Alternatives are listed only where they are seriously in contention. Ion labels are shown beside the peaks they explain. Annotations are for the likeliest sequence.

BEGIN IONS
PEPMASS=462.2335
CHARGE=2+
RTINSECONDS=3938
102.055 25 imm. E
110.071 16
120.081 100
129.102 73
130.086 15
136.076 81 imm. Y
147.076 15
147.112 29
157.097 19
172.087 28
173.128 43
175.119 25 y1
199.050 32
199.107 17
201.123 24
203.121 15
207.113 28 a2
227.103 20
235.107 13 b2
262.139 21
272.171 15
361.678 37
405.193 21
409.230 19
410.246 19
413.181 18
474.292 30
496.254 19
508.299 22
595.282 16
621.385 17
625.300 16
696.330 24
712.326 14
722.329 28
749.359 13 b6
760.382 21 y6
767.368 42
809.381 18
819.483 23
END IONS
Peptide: YAEKQER - 25%; YAEEQKR - 20%; something else - 55%
More than one peptide fits the precursor and some of the fragments.
Measured neutral mass: 922.452 Da

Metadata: Protease for the digest: trypsin. Fragmentation: HCD.